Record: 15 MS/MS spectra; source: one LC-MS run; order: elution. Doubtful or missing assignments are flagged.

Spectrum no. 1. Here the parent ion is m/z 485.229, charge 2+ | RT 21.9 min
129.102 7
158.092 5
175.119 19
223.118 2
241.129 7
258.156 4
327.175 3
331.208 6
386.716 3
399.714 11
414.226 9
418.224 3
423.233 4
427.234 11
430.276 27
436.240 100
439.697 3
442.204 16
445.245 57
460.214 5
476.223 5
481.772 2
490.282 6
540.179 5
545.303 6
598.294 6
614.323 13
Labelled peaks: y1 (175.119); y3 (331.208); y4 (430.276); y5 (545.303); b2 (258.156); b4 (540.179); y1-NH3 (158.092); y6-H3PO4 (614.323); b2-NH3 (241.129); b3-H3PO4 (327.175); b4-H3PO4 (442.204); b6-H3PO4 (598.294); parent-H3PO4++ (436.240); parent-H2O++ (476.223)
Top hit: TRS[+79.9663]DVGVR
ID confidence: 99%
Observed mass: 968.443 Da

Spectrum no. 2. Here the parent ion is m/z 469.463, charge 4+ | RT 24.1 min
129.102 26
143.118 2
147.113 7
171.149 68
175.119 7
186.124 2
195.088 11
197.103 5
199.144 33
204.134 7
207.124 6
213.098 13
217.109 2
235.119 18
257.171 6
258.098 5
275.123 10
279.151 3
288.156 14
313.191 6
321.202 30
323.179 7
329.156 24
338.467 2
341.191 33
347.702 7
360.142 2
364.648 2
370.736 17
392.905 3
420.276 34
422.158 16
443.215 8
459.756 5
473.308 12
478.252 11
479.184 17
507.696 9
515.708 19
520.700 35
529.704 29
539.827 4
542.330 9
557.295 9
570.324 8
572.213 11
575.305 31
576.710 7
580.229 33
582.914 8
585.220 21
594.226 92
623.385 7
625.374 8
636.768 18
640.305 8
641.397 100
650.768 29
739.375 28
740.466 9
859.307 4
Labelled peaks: y1 (147.113); y2 (204.134); y3 (341.191); y4 (478.252); y5 (575.305); y5++ (288.156); b3 (329.156); b5++ (364.648); b6++ (422.158); b7++ (479.184); b8++ (529.704); b9++ (594.226); b10++ (650.768); y1-H2O (129.102); y2-H2O (186.124); y3-H2O (323.179); b2-NH3 (197.103); b8-H2O++ (520.700); b9-H2O++ (585.220)
Top hit: GRDY[+79.9663]RDNTELPHHGK
ID confidence: 99%
Observed mass: 1873.823 Da

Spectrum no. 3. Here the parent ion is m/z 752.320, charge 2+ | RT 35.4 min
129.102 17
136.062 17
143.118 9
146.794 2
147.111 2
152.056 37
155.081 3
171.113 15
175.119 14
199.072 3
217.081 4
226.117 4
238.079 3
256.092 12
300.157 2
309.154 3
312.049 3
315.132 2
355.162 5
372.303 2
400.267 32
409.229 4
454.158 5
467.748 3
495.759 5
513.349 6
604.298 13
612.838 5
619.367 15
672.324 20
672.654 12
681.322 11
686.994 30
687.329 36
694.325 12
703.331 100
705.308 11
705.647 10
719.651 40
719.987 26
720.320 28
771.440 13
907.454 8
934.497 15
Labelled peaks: y1 (175.119); y3 (400.267); y4 (513.349); y6 (771.440); y7 (934.497); y7++ (467.748); y10++ (604.298); b2-H3PO4 (199.072); b3-H3PO4 (256.092); parent-H3PO4++ (703.331)
Top hit: S[+79.9663]EGSEYEEIPKR
ID confidence: 95%
Observed mass: 1502.625 Da

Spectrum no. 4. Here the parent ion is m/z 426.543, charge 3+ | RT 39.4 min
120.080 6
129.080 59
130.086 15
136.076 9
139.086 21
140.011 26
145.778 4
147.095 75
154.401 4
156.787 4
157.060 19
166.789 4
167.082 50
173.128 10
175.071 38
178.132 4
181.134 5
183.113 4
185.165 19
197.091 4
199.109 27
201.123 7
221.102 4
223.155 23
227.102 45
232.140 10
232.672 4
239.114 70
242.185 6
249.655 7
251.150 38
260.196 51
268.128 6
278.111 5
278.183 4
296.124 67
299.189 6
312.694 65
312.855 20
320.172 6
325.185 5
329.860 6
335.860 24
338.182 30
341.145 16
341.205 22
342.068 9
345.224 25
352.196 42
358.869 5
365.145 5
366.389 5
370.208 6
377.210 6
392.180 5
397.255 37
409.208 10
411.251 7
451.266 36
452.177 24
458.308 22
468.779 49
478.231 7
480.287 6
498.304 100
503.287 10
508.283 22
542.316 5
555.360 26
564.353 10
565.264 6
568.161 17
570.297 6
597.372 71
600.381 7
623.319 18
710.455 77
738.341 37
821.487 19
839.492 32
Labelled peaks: y2 (260.196); y3 (397.255); y4 (498.304); y4++ (249.655); y5 (597.372); y5++ (299.189); y6 (710.455); y7 (839.492); y8++ (468.779); y8+++ (312.855); b2 (175.071); b3 (342.068); b5 (568.161); y1-NH3 (130.086); y2-H2O (242.185); y4-H2O (480.287); y7-H2O (821.487); y7-H2O++ (411.251); y9-H3PO4++ (503.287); b2-H2O (157.060); b4-H3PO4 (341.145); internal VTH-H2O (320.172); internal VTH (338.182); internal THL (352.196); internal LVTH (451.266)
Top hit: SSS[+79.9663]PELVTHLK
ID confidence: 85%
Other possibilities: SS[+79.9663]SPELVTHLK, probability 5%; S[+79.9663]SSPELVTHLK, probability 5%
Localization is not certain.
Observed mass: 1276.607 Da

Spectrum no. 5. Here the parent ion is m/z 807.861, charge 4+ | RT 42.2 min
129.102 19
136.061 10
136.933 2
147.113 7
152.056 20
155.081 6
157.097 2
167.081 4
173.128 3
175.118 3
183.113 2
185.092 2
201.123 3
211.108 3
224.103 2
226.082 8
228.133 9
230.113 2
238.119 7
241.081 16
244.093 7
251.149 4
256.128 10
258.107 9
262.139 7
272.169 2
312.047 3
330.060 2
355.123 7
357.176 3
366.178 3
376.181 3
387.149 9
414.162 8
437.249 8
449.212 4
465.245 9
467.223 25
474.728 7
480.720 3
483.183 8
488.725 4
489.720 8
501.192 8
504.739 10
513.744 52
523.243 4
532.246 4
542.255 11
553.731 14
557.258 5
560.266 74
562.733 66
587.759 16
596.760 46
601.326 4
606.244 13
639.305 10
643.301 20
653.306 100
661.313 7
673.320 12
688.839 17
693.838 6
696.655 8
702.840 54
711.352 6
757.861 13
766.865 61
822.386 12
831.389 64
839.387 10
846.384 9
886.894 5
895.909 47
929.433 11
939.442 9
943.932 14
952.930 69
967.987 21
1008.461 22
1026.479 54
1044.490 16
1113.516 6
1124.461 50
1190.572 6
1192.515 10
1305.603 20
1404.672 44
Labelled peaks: y1 (147.113); y2 (262.139); y3 (376.181); y5 (560.266); y10 (1124.461); y10++ (562.733); y11++ (606.244); b4 (465.245); b8 (839.387); b9++ (488.725); b10++ (532.246); b11 (1192.515); b11++ (596.760); b12 (1305.603); b12++ (653.306); b13 (1404.672); b13++ (702.840); b14++ (766.865); b15++ (831.389); b16++ (895.909); b17++ (952.930); b18+++ (673.320); y1-H2O (129.102); y5-H2O (542.255); y6-H3PO4 (643.301); y9-H3PO4 (929.433); y10-H3PO4 (1026.479); y10-H3PO4++ (513.744); y10-H2O++ (553.731); y11-H3PO4 (1113.516); y11-H3PO4++ (557.258); b11-H2O++ (587.759); b13-H2O++ (693.838); b14-H2O++ (757.861); b15-H2O++ (822.386); b17-H2O++ (943.932); a4 (437.249); internal PG (155.081); internal SP-CO (157.097); internal SP-H2O (167.081); internal LS-CO (173.128); internal LS-H2O (183.113); internal SP (185.092); internal LS (201.123); internal EN-H2O (226.082); internal VQ (228.133); internal TQ (230.113); internal PGT-H2O (238.119); internal EN (244.093); internal LH (251.149); internal PGT (256.128); internal QE (258.107); internal VQE (357.176); internal DLH (366.178); internal QEE (387.149); internal PSND (414.162); internal DLHT (467.223); internal EHSE (483.183); internal QEEN (501.192)
Top hit: VDLHTSGEHSELVQEENLSPGTQT[+79.9663]PSNDK
ID confidence: 50%
Other possibilities: VDLHTSGEHSELVQEENLSPGT[+79.9663]QTPSNDK, probability 50%
Localization is not certain.
Observed mass: 3227.415 Da

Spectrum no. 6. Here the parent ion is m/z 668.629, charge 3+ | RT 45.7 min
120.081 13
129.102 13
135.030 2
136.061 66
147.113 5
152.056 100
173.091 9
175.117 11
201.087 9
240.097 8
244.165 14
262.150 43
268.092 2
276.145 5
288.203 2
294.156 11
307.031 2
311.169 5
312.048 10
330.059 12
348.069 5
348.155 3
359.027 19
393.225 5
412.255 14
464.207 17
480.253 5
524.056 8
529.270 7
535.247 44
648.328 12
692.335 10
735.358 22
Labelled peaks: y1 (175.117); y2 (262.150); y4 (464.207); y5 (535.247); y6 (648.328); y7 (735.358); b3 (294.156); b4 (393.225); b5 (480.253); b3-H2O (276.145); a2 (129.102); F immonium (120.081)
Top hit: GVHVSFTTGS[+79.9663]TDSLASDSR
ID confidence: 35%
Other possibilities: GVHVSFT[+79.9663]TGSTDSLASDSR, probability 20%; GVHVSFTTGST[+79.9663]DSLASDSR, probability 20%; GVHVSFTT[+79.9663]GSTDSLASDSR, probability 20%
Localization is not certain.
Observed mass: 2002.865 Da

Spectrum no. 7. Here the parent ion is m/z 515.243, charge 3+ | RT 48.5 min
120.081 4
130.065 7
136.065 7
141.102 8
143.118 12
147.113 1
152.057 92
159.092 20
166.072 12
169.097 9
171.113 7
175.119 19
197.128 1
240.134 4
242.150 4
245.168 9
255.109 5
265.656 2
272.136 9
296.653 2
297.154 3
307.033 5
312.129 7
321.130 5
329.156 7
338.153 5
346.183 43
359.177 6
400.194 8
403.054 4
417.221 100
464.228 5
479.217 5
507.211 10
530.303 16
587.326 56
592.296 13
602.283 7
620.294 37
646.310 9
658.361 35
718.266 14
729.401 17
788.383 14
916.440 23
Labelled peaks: y1 (175.119); y3 (346.183); y4 (417.221); y5 (530.303); y5++ (265.656); y6 (587.326); y7 (658.361); y8 (729.401); b6 (718.266); y2-NH3 (272.136); y3-NH3 (329.156); y4-NH3 (400.194); b4-H3PO4 (321.130); b5-H3PO4 (507.211); b6-H3PO4 (620.294); b7-H3PO4++ (359.177); b8-H3PO4 (788.383); b10-H3PO4 (916.440); internal PA-CO (141.102); internal GL-CO (143.118); internal PA (169.097); internal GL (171.113); internal PAA (240.134); internal AGL (242.150); internal PAAG (297.154); W immonium (159.092)
Top hit: GS[+79.9663]GHWLPAAGLAGNR
ID confidence: 99%
Observed mass: 1542.707 Da

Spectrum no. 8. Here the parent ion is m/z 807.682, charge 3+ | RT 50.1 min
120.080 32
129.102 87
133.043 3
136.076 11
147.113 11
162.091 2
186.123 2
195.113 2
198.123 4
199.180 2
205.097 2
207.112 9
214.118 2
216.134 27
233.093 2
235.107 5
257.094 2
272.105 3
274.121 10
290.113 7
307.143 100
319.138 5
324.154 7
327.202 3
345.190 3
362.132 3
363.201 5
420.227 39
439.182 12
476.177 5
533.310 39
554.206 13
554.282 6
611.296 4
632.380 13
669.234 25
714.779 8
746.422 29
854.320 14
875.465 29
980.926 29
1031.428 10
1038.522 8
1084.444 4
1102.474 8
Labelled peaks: y1 (147.113); y2 (307.143); y3 (420.227); y4 (533.310); y5 (632.380); y6 (746.422); y7 (875.465); y8 (1038.522); b2 (235.107); b3 (363.201); b9 (1031.428); b10 (1102.474); y1-H2O (129.102); y9-H3PO4++ (554.282); y10-H3PO4++ (611.296); y17-H3PO4++ (980.926); b3-H2O (345.190); a2 (207.112); internal NV-CO (186.123); internal PP (195.113); internal SK-H2O (198.123); internal NV (214.118); internal SK (216.134); internal IC[+57.0215] (274.121); internal PPE (324.154); internal NVL (327.202); internal PPED (439.182); internal PPEDD (554.206); internal PPEDDD (669.234); F immonium (120.080); C(cam) immonium (133.043); Y immonium (136.076)
Top hit: FSKPPEDDDANS[+79.9663]YENVLIC[+57.0215]K
ID confidence: 99%
Observed mass: 2420.024 Da

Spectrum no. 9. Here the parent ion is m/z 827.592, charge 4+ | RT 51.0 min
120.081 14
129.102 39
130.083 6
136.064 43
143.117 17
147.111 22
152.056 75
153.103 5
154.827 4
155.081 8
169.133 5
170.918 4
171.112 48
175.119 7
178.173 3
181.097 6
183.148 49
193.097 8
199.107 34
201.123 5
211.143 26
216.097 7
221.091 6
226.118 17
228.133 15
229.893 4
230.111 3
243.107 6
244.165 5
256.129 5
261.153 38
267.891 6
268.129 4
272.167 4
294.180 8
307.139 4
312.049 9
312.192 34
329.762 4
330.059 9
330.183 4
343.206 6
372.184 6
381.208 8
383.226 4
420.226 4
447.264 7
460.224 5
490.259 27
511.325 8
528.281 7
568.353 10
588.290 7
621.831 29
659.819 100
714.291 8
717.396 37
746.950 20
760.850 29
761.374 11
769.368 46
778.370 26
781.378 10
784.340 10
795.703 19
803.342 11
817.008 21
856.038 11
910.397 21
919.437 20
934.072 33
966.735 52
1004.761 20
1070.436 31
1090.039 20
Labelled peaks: y1 (147.111); y2 (261.153); y4 (490.259); y7 (717.396); y9 (919.437); y9++ (460.224); y12++ (659.819); y14++ (760.850); b2 (199.107); b3 (312.192); b7 (761.374); y1-H2O (129.102); y1-NH3 (130.083); y3-NH3 (372.184); y17-H3PO4++ (910.397); b2-H2O (181.097); b3-H2O (294.180); b4-H2O (381.208); b5-H2O (528.281); a2 (171.112); internal GAV (228.133); F immonium (120.081)
Top hit: TPLSFTNPLHS[+79.9663]DDS[+79.9663]DSDERNSDGAVTQNK
ID confidence: 80%
Other possibilities: other, probability 20%
Observed mass: 3306.339 Da

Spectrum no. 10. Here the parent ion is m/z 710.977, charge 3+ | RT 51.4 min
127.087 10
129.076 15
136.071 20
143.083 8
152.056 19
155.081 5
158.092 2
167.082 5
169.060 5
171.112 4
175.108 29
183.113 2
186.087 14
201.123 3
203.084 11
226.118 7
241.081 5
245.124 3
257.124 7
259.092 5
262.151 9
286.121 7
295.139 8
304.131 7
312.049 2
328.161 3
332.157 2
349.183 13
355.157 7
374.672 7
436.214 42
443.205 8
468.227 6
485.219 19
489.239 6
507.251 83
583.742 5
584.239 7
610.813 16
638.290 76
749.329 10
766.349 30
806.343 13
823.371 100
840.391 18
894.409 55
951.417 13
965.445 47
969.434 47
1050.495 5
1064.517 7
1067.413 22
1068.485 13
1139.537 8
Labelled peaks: y2 (262.151); y3 (349.183); y4 (436.214); y5 (507.251); y6 (638.290); y7 (766.349); y8 (823.371); y9 (894.409); y10 (965.445); y11 (1064.517); b2 (203.084); b3 (304.131); b9 (1067.413); y1-NH3 (158.092); y2-NH3 (245.124); y3-NH3 (332.157); y5-H2O (489.239); y7-NH3 (749.329); y7-H2O++ (374.672); y8-NH3 (806.343); b3-H2O (286.121); b8-H3PO4 (840.391); b9-H3PO4 (969.434); b11-H3PO4 (1139.537); internal AA (143.083); internal VA (171.112); internal GQ (186.087); internal PQ (226.118); internal EE-H2O (241.081); internal AGQ (257.124); internal EE (259.092); internal AAGQ (328.161)
Top hit: AMTLS[+79.9663]PQEEVAAGQMASSSR
ID confidence: 98%
Observed mass: 2129.909 Da

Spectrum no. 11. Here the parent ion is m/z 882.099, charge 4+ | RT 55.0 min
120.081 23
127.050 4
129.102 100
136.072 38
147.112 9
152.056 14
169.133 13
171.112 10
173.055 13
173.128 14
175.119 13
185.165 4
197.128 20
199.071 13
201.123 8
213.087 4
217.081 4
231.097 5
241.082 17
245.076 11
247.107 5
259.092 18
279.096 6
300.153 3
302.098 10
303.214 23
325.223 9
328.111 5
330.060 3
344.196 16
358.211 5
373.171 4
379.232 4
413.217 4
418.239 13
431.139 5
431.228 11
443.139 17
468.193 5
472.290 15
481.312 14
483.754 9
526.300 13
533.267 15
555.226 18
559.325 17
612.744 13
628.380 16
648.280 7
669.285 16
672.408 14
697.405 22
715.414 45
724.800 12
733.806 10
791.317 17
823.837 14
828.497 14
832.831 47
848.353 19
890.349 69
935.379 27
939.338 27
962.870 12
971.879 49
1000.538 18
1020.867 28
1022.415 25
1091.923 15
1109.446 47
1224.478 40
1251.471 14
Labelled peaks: y1 (147.112); y2 (303.214); y3 (418.239); y4 (533.267); b5 (481.312); b6 (628.380); b7 (715.414); b7++ (358.211); b8 (828.497); b10 (1000.538); y7-H3PO4 (848.353); y8-H3PO4 (935.379); y8-H3PO4++ (468.193); y9-H3PO4 (1022.415); y10-H3PO4 (1109.446); y10-H3PO4++ (555.226); y11-H3PO4 (1224.478); y11-H3PO4++ (612.744); y12-H3PO4++ (669.285); y13-H3PO4++ (733.806); y14-H3PO4++ (791.317); y16-H3PO4++ (939.338); y17-H3PO4++ (1020.867); b7-H2O (697.405); a2 (129.102); internal PV-CO (169.133); internal IG (171.112); internal GD (173.055); internal SI-CO (173.128); internal PV (197.128); internal SI (201.123); internal DE-CO (217.081); internal EE-CO (231.097); internal EE-H2O (241.082); internal DE (245.076); internal EE (259.092); internal YD (279.096); internal GDE (302.098); internal VKP (325.223); internal PVF (344.196); internal SIGD (373.171); internal GDEE (431.139); internal PVFS (431.228); internal KPVF (472.290); F immonium (120.081)
Top hit: GVKPVFSIGDEEEYDT[+79.9663]DEIDSSSMS[+79.9663]DDDRK
ID confidence: 75%
Other possibilities: GVKPVFSIGDEEEY[+79.9663]DTDEIDSSSMS[+79.9663]DDDRK, probability 10%; GVKPVFSIGDEEEYDT[+79.9663]DEIDSSS[+79.9663]MSDDDRK, probability 10%
Localization is not certain.
Observed mass: 3524.367 Da

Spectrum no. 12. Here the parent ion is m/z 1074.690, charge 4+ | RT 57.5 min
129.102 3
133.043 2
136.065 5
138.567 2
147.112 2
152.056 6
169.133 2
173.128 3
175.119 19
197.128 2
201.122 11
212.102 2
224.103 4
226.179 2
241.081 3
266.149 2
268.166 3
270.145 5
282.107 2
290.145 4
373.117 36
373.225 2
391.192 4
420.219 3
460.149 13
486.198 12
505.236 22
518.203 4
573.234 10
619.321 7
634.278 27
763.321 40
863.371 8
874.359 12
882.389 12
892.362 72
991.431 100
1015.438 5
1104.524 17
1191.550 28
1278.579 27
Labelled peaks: y1 (175.119); y2 (290.145); y3 (391.192); y4 (505.236); y5 (634.278); y6 (763.321); y7 (892.362); y8 (991.431); y9 (1104.524); y10 (1191.550); y11 (1278.579); y15++ (882.389); b2 (201.122); y7-H2O (874.359); b3-H2O (270.145); a2 (173.128); internal PV-CO (169.133); internal PV (197.128); internal PVA (268.166); internal PC[+57.0215]D (373.117); internal SPC[+57.0215]D (460.149); internal PC[+57.0215]DL (486.198); internal PGS[+79.9663]PV (518.203); internal PC[+57.0215]DLS (573.234); C(cam) immonium (133.043)
Top hit: LSSSEETESTQC[+57.0215]C[+57.0215]PGS[+79.9663]PVAQTESPC[+57.0215]DLSSIVEEENTDR
ID confidence: 35%
Other possibilities: LSSSEETESTQC[+57.0215]C[+57.0215]PGSPVAQTES[+79.9663]PC[+57.0215]DLSSIVEEENTDR, probability 25%; LSSSEETES[+79.9663]TQC[+57.0215]C[+57.0215]PGSPVAQTESPC[+57.0215]DLSSIVEEENTDR, probability 10%; LSSSEETEST[+79.9663]QC[+57.0215]C[+57.0215]PGSPVAQTESPC[+57.0215]DLSSIVEEENTDR, probability 5%; other, probability 25%
Localization is not certain.
Observed mass: 4294.731 Da

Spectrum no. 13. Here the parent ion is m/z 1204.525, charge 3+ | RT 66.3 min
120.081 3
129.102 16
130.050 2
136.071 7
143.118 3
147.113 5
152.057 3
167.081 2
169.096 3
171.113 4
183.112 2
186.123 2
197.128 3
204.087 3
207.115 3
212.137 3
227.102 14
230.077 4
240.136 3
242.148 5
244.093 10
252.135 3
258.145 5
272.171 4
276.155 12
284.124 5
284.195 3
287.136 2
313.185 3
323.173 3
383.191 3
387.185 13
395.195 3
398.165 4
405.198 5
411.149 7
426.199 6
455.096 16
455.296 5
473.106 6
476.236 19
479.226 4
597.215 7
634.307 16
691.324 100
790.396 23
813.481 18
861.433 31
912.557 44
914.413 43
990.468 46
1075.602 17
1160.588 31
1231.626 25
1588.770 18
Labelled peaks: y1 (147.113); y2 (276.155); y3 (405.198); y4 (476.236); y6 (634.307); y7 (691.324); y8 (790.396); y9 (861.433); y10 (990.468); y12 (1160.588); y13 (1231.626); b4 (455.296); b8 (813.481); b9 (912.557); b10 (1075.602); y1-H2O (129.102); y2-H2O (258.145); y3-H2O (387.185); y19-H3PO4++ (914.413); b15-H3PO4 (1588.770); internal AV-CO (143.118); internal AV (171.113); internal EP (227.102); internal AGI (242.148); internal LAV (284.195); internal GSAA (287.136)
Top hit: KNVLSSLAVYAEDS[+79.9663]EPES[+79.9663]DGEAGIEAVGSAAEEK
ID confidence: 90%
Observed mass: 3610.553 Da

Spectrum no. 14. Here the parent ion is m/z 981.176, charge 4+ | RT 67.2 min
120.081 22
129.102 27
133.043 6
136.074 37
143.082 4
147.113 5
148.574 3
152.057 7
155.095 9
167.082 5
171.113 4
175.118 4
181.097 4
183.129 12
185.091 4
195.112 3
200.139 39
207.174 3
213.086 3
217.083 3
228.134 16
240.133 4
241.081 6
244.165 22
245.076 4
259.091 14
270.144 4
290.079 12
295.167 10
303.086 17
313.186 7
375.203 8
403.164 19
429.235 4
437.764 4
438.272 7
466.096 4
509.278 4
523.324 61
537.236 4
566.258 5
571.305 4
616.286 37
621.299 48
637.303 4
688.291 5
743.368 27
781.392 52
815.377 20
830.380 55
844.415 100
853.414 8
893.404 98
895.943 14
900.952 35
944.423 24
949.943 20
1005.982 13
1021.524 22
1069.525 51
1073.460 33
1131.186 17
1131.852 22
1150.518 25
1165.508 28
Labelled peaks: y1 (147.113); y2 (244.165); y5 (621.299); y14++ (830.380); b7 (815.377); b8 (944.423); b9 (1073.460); b9++ (537.236); y1-H2O (129.102); y3-H3PO4 (313.186); y5-H3PO4 (523.324); y14-H3PO4++ (781.392); y16-H3PO4++ (893.404); y17-H3PO4++ (949.943); b2-H2O (240.133); internal LG (171.113); internal DP-CO (185.091); internal DP (213.086); internal ED-CO (217.083); internal EE-H2O (241.081); internal ED (245.076); internal EE (259.091); internal C[+57.0215]E (290.079); internal LC[+57.0215]E (403.164); C(cam) immonium (133.043); Y immonium (136.074)
Top hit: KEDLEAEEEYSSLC[+57.0215]ELLGS[+79.9663]PEQRPGMQDPLS[+79.9663]PK
ID confidence: 90%
Observed mass: 3920.675 Da

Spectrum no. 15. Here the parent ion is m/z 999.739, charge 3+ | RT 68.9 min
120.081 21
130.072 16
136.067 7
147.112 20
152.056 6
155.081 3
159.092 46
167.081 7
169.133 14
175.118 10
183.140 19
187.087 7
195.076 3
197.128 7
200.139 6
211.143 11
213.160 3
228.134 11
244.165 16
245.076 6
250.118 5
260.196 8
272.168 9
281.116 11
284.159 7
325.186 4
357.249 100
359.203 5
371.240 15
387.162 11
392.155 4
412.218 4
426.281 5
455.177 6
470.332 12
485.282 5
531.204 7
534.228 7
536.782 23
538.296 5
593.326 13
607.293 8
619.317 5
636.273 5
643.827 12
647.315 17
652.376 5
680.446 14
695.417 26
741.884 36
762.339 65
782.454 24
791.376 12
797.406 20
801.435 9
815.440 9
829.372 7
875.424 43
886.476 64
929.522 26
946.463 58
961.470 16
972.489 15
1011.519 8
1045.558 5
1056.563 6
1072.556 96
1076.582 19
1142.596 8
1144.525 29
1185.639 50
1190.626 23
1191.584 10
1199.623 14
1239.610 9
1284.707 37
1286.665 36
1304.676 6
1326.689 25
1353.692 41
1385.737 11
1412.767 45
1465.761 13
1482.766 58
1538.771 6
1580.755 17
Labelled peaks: y1 (147.112); y2 (260.196); y3 (357.249); y4 (470.332); y7 (801.435); y8 (961.470); b3 (387.162); b4 (534.228); b5 (647.315); b6 (762.339); b7 (875.424); b8 (946.463); y15-H3PO4++ (829.372); b10-H3PO4 (1144.525); a5 (619.317); F immonium (120.081)
Top hit: RDDFLDLAES[+79.9663]PNAS[+79.9663]DTEC[+57.0215]SDEIPLK
ID confidence: 70%
Other possibilities: RDDFLDLAES[+79.9663]PNASDT[+79.9663]EC[+57.0215]SDEIPLK, probability 30%
Localization is not certain.
Observed mass: 2996.195 Da

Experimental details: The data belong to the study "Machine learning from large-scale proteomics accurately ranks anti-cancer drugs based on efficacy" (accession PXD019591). The sample comes from Homo sapiens. Proteomic and phosphoproteomic profiling of a panel of AML, esophageal and hepatocellular carcinoma cell lines, each grown in three independent cultures, to train a machine learning model that ranks anti-cancer drugs by efficacy. Runs are basal profiles without drug treatment. Conditions of this sample: material: cancer cell line. The protease here was trypsin. MS instrument: Q Exactive Plus.